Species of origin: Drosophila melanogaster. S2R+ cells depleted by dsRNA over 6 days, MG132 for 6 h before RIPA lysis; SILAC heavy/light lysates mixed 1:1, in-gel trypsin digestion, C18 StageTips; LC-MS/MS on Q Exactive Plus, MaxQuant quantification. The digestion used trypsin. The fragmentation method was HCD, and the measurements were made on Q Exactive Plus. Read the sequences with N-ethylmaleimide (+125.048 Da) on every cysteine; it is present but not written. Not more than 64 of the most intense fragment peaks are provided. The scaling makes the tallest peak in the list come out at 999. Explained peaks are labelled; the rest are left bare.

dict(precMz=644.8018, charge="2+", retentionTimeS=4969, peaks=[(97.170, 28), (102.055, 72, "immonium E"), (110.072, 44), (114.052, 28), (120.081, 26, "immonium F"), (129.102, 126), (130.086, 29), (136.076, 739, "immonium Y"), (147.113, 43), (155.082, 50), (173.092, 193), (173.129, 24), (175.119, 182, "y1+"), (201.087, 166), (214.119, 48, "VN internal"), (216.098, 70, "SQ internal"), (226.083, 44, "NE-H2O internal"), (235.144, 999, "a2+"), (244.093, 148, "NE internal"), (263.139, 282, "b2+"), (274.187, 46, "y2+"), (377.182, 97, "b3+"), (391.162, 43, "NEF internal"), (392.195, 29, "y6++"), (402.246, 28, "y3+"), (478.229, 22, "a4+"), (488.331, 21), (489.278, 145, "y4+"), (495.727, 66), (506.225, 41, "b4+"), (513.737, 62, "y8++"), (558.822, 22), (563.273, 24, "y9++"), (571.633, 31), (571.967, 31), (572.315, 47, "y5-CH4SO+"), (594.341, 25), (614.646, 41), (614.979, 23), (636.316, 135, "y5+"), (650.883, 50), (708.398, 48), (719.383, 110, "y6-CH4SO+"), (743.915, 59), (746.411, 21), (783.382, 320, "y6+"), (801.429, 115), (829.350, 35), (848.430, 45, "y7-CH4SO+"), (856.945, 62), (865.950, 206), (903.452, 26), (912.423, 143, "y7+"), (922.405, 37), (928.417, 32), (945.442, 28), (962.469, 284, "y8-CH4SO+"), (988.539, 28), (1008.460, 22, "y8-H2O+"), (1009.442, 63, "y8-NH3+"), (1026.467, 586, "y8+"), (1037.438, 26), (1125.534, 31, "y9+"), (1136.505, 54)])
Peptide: YVNEFM(+15.99)SQVR
Posterior probability: 99%
PTMs: oxidation on M6
Chemical formula: C56H85N15O18S
Calculated monoisotopic mass: 1287.5918 Da
Precursor mass error: -2.1 ppm
Share of listed intensity explained: 73%
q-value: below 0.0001
Observed mass: 1287.589 Da